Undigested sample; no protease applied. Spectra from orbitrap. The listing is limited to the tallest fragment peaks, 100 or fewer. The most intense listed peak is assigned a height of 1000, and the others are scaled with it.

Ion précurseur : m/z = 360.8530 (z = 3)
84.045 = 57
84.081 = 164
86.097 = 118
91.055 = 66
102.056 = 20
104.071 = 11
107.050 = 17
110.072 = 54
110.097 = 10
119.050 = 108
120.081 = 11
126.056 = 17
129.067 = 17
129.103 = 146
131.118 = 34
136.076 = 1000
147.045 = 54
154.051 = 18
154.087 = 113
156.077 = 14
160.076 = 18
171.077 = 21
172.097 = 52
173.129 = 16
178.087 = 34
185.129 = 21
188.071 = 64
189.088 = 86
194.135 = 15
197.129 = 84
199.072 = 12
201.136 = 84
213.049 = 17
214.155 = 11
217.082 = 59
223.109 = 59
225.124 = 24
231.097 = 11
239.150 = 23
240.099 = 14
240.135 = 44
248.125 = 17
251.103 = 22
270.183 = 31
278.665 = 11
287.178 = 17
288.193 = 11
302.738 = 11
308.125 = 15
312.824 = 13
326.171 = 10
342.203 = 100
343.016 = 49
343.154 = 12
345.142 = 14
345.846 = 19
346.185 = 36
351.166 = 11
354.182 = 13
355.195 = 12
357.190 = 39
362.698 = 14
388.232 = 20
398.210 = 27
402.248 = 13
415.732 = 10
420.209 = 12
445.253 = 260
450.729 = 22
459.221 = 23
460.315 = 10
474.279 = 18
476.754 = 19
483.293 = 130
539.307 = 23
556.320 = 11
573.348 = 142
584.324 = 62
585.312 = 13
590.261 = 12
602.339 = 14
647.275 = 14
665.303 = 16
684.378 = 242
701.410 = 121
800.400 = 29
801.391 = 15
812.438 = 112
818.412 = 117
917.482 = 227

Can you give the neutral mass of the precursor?
Evaluating 3 × (m/z − 1.00728) gives 1079.537 Da.

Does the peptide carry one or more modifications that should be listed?
No, none.

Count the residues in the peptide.
9 residues long.

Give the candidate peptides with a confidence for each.
YSEQKGNRV
Chance of being right: 99%

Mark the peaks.
* 388.23 = y3
* 445.25 = y4
* 573.35 = y5
* 287.18 = y5^2+
* 701.41 = y6
* 415.73 = y7^2+
* 917.48 = y8
* 251.10 = b2
* 556.32 = y5-17
* 278.67 = y5-17^2+
* 684.38 = y6-17
* 812.44 = y7-18
* 450.73 = y8-17^2+
* 223.11 = a2
* 189.09 = int(SE-28)
* 199.07 = int(SE-18)
* 217.08 = int(SE)
* 345.14 = int(SEQ)
* 84.05 = E-18 immonium
* 84.08 = K-17 immonium
* 102.06 = E immonium
* 136.08 = Y immonium

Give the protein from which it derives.
FMR1-interacting protein NUFIP2 (NUFIP2, Q7Z417), residues 265 to 273.

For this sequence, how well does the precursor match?
By calculation the m/z is 360.8526, which means an error of +1.1 ppm.

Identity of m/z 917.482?
The ion y8 gives the peak at m/z 917.482; it corresponds to the last 8 residues (SEQKGNRV), charge 1+.

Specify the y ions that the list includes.
y3, y4, y5, y6, y7 and y8.